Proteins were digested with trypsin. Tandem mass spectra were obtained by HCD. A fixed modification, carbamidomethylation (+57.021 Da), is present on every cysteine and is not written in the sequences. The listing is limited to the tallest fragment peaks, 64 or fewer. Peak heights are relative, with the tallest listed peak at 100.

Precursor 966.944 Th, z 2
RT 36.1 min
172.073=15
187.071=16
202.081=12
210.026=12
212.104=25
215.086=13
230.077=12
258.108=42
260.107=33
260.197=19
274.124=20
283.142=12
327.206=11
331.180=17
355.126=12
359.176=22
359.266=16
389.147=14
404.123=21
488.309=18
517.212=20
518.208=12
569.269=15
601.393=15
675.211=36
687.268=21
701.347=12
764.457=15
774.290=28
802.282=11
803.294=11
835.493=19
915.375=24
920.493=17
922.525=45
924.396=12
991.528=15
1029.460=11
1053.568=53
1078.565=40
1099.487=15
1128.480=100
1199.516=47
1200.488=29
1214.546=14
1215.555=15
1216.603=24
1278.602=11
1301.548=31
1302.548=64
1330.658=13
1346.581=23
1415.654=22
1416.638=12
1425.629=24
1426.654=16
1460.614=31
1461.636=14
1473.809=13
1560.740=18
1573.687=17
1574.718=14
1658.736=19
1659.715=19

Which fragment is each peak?
* 260.197 = y2 +IK
* 359.266 = y3 +V
* 488.309 = y4 +E
* 601.393 = y5 +L
* 764.457 = y6 +Y
* 835.493 = y7 +A
* 922.525 = y8 +S
* 1053.568 = y9 +M
* 1560.740 = y13
* 172.073 = b2 +GN

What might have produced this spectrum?
GNSNDDNYMSAYLEVIK (confidence 99%)

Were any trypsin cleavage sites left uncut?
It has none.

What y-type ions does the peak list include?
y2, y3, y4, y5, y6, y7, y8, y9 and y13.

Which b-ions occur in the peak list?
b2.